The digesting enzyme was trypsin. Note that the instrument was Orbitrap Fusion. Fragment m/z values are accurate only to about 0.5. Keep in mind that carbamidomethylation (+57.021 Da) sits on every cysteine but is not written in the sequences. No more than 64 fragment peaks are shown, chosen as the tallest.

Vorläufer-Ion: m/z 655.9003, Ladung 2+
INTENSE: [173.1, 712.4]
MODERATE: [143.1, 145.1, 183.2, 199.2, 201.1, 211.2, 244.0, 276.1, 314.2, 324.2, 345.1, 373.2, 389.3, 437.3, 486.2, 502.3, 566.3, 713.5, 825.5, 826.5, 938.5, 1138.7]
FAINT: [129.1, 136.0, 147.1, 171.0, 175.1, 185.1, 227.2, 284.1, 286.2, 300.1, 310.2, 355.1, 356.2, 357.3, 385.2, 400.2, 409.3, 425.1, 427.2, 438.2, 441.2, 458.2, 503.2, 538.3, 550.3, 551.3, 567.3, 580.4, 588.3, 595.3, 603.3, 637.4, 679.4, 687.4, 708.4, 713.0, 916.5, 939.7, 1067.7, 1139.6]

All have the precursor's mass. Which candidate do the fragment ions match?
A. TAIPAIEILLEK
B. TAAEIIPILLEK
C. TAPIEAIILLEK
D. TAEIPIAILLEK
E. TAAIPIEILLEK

Final answer: B, TAAEIIPILLEK.

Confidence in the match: 99%
Ion assignments:
| m/z | ion |
|---|---|
| 147.1 | y1 |
| 276.1 | y2 |
| 389.3 | y3 |
| 502.3 | y4 |
| 712.4 | y6 |
| 825.5 | y7 |
| 938.5 | y8 |
| 1067.7 | y9 |
| 1138.7 | y10 |
| 173.1 | b2 |
| 244.0 | b3 |
| 373.2 | b4 |
| 486.2 | b5 |
| 129.1 | y1-H2O |
| 355.1 | b4-H2O |
| 145.1 | a2 |
| 345.1 | a4 |
| 458.2 | a5 |
| 503.2 | y4 iso1 |
| 826.5 | y7 iso1 |
| 939.7 | y8 iso1 |
| 1139.6 | y10 iso1 |